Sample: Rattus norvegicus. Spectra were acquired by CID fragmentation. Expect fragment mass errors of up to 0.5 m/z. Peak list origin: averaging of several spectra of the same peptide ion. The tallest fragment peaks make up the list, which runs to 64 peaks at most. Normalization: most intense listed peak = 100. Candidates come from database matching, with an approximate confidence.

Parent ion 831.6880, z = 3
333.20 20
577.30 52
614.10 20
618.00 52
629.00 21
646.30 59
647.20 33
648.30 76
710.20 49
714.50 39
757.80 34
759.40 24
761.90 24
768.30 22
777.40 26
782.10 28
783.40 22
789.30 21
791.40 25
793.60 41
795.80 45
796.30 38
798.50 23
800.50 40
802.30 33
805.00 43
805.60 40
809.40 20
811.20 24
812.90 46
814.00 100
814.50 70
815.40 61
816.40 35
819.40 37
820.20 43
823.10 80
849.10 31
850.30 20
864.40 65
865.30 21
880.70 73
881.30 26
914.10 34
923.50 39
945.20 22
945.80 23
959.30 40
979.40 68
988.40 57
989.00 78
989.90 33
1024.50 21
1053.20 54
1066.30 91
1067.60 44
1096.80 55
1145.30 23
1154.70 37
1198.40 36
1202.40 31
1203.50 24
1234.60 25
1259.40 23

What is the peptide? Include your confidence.
VSDSESEDPQKGPASDSEAEDASR (0.99)

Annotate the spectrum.
* 333.20 = y3
* 577.30 = y5
* 648.30 = y6
* 777.40 = y7
* 864.40 = y8
* 979.40 = y9
* 1066.30 = y10
* 1234.60 = y12
* 618.00 = y12²⁺
* 646.30 = y13²⁺
* 710.20 = y14²⁺
* 823.10 = y16²⁺
* 880.70 = y17²⁺
* 945.20 = y18²⁺
* 988.40 = y19²⁺
* 1053.20 = y20²⁺
* 1096.80 = y21²⁺
* 1259.40 = b12
* 714.50 = b14²⁺
* 757.80 = b15²⁺
* 923.50 = b18²⁺
* 959.30 = b19²⁺
* 759.40 = y7-H2O
* 865.30 = y8 isotope

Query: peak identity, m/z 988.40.
m/z 988.40 represents y19²⁺, namely the last 19 residues (SEDPQKGPASDSEAEDASR), charge 2+.

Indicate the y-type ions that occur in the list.
y3, y5, y6, y7, y8, y9, y10, y12, y13, y14, y16, y17, y18, y19, y20 and y21.

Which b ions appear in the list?
b12, b14, b15, b18 and b19.

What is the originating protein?
Protein IWS1 homolog (Iws1, Q3SWT4), residues 247 to 270.